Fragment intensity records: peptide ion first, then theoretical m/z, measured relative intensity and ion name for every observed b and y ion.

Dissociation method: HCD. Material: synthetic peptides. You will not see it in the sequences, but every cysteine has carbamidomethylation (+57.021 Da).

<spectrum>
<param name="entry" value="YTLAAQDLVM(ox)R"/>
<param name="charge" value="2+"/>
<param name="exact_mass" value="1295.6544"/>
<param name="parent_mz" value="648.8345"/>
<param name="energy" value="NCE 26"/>
<productMz>848.429 919.467 649.334 777.392 516.779 265.118 1032.551 449.239 378.202 648.335 534.307 322.154 421.223 424.718 567.303 520.277 175.119 1133.598 460.237 763.362 389.200 876.446 975.515 1122.550</productMz>
<abundance>1.000 0.830 0.618 0.613 0.505 0.492 0.464 0.252 0.189 0.165 0.162 0.145 0.130 0.104 0.102 0.099 0.083 0.059 0.055 0.034 0.019 0.013 0.013 0.007</abundance>
<ann>"y7+" "y8+" "y5+" "y6+" "y9++" "b2+" "y9+" "b4+" "b3+" "b6+" "y4+" "y2+" "y3+" "y7++" "y10++" "b5+" "y1+" "y10+" "y8++" "b7+" "y6++" "b8+" "b9+" "b10+"</ann>
</spectrum>

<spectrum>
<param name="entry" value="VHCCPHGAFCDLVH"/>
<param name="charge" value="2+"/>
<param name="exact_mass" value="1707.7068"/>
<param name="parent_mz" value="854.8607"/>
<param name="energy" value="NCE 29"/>
<productMz>156.077 237.135 736.797 671.250 1553.645 255.145 1454.576 727.792 805.326 1152.526 397.165 1472.587</productMz>
<abundance>1.000 0.333 0.284 0.248 0.205 0.181 0.138 0.138 0.135 0.133 0.123 0.106</abundance>
<ann>"y1+" "b2+" "y12++" "b11++" "b13+" "y2+" "b12+" "b12++" "y13++" "y10+" "b3+" "y12+"</ann>
</spectrum>

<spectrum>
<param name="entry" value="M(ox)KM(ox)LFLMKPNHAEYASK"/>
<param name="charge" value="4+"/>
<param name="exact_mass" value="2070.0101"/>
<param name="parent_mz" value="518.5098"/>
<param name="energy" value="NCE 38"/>
<productMz>147.113 234.145 1016.480 508.743 668.325 468.245 572.791 276.138 805.384 597.288 305.182 536.257 460.217 403.196 919.427 919.444 423.173 633.824 768.387 512.594 702.353 638.311 1144.575 576.803 307.147</productMz>
<abundance>1.000 0.573 0.542 0.506 0.350 0.322 0.300 0.248 0.247 0.242 0.204 0.200 0.140 0.128 0.102 0.102 0.102 0.096 0.092 0.091 0.089 0.083 0.083 0.079 0.069</abundance>
<ann>"y1+" "y2+" "y9+" "y9++" "y6+" "y4+" "y10++" "b2+" "y7+" "y5+" "y3+" "b4+" "y8++" "y7++" "y8+" "b15++" "b3+" "b10++" "y13++" "y13+++" "b11++" "y11++" "y10+" "b9++" "y8+++"</ann>
</spectrum>

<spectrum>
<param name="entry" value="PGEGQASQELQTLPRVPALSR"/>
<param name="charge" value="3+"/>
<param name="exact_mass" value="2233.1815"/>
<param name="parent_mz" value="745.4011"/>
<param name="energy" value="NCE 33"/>
<productMz>883.500 847.981 976.040 1069.072 284.124 804.465 155.081 675.914 740.436 1040.561 947.529 175.119 469.204 341.146 619.372 555.343 543.325 540.241 448.277 504.819 895.547 930.484 997.458 755.332 642.393</productMz>
<abundance>1.000 0.844 0.583 0.528 0.308 0.306 0.279 0.230 0.224 0.211 0.202 0.156 0.151 0.123 0.120 0.081 0.080 0.079 0.069 0.041 0.030 0.030 0.028 0.027 0.025</abundance>
<ann>"y16++" "y15++" "y18++" "y20++" "b3+" "y14++" "b2+" "y12++" "y13++" "y19++" "y17++" "y1+" "b5+" "b4+" "y11++" "y10++" "y5+" "b6+" "y8++" "y9++" "y8+" "b18++" "b10+" "b8+" "y6+"</ann>
</spectrum>

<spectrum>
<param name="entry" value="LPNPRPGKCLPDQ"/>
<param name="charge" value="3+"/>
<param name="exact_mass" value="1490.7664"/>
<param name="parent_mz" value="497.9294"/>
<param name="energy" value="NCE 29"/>
<productMz>689.848 584.301 641.322 147.076 359.156 510.774 673.356 1020.541 211.144 567.316 262.103 914.440 472.240 325.187 1167.594 535.774 457.724</productMz>
<abundance>1.000 0.678 0.583 0.262 0.250 0.100 0.075 0.073 0.072 0.052 0.050 0.038 0.027 0.026 0.023 0.009 0.006</abundance>
<ann>"y12++" "y10++" "y11++" "y1+" "y3+" "b9++" "b12++" "b9+" "b2+" "b10++" "y2+" "y8+" "y4+" "b3+" "y10+" "y9++" "y8++"</ann>
</spectrum>